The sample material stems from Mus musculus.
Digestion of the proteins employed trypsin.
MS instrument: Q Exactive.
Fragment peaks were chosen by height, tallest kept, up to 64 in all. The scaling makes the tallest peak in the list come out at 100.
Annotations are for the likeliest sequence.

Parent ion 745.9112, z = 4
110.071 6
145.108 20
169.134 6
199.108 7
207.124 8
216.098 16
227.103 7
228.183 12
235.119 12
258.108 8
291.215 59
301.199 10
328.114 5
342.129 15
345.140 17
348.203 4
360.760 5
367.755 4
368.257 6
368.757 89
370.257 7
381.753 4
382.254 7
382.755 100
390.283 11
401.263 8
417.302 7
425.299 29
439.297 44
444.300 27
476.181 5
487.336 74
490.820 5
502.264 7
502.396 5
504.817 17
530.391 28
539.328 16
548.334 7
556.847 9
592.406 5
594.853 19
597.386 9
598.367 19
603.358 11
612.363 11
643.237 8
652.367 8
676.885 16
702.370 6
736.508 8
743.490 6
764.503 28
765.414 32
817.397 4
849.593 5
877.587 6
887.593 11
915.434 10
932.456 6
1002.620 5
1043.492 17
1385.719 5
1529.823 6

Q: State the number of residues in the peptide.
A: 20 residues long.

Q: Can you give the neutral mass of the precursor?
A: By the relation M = (m/z − 1.00728) × 4, M is 2979.616 Da.

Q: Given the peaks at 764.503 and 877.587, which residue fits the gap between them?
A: The spacing of 113.084 matches leucine or isoleucine (L/I), whose residue mass is 113.084.

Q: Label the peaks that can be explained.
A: 291.215: y1, 390.283: y2, 487.336: y3, 887.593: y5, 444.300: y5 2+, 1002.620: y6, 594.853: y7 2+, 652.367: y8 2+, 1529.823: y10, 765.414: y10 2+, 530.391: b2, 764.503: b4, 382.755: b4 2+, 877.587: b5, 439.297: b5 2+, 504.817: b6 2+, 548.334: b7 2+, 612.363: b8 2+, 676.885: b9 2+, 597.386: y4-H2O, 598.367: y4-NH3, 539.328: b7-H2O 2+, 603.358: b8-H2O 2+, 502.396: a2, 736.508: a4, 849.593: a5, 199.108: int(PE-CO), 207.124: int(PH-CO), 216.098: int(SQ), 227.103: int(PE), 235.119: int(PH), 258.108: int(QE), 342.129: int(PED), 345.140: int(SQE), 348.203: int(PHL), 370.257: int(K[+144.1021]P), 401.263: int(K[+144.1021]Q), 476.181: int(MSQE), 643.237: int(PEDWD), 702.370: int(WDK[+144.1021]Q), 915.434: int(PEDWDK[+144.1021]), 110.071: imm(H), 145.108: intact tag

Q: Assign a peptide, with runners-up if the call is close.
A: [+144.1021]-IK[+144.1021]PHLMSQEVPEDWDK[+144.1021]QPVK[+144.1021] (0.99)